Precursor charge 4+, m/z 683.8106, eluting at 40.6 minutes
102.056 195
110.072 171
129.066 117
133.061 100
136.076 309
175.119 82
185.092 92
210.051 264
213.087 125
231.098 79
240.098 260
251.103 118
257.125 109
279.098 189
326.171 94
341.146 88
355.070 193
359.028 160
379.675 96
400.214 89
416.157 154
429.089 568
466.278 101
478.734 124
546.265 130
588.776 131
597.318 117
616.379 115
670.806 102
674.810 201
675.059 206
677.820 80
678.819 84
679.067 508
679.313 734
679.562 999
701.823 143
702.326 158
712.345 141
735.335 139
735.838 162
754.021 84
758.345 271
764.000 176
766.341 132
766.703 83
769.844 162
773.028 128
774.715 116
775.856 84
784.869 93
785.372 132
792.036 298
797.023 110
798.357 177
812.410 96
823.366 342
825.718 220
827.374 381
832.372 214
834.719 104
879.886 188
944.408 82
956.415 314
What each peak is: 466.278 -> y3 +YRK, 597.318 -> y4 +M, 712.345 -> y5 +D, 827.374 -> y6 +D, 956.415 -> y7 +E, 769.844 -> y12++, 798.357 -> y13++ +G, 879.886 -> y14++ +Y, 944.408 -> y15++ +E, 764.000 -> y18+++ +HQH, 797.023 -> y19+++ +V, 834.719 -> y20+++ +I, 231.098 -> b2 +ET, 832.372 -> b14++, 213.087 -> b2-H2O, 326.171 -> b3-H2O, 478.734 -> b8-H2O++, 588.776 -> b10-H2O++, 701.823 -> b12-H2O++, 766.341 -> b13-H2O++, 823.366 -> b14-H2O++, 102.056 -> a1, 679.313 -> precursor-H2O++++, 679.562 -> precursor-NH3++++, 110.072 -> Imm-H, 136.076 -> Imm-Y, 702.326 -> b12-H2O++ 13C
Peptide matches:
1. ETIVHQHEYGPEENLEDDMYRK	very strong
Chemical formula: C117H174N32O42S
Intensity explained: 50%
Bonds covered: 13 of 21
Source protein: DNA repair protein complementing XP-A cells (XPA, P23025)
Location: 238-259
Order not fixed by the main ion series: E1-T2, H5-H7, P11-N14, Y20-K22

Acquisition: Source organism: Homo sapiens. Cleavage enzyme: trypsin. MS2 fragmentation method: HCD.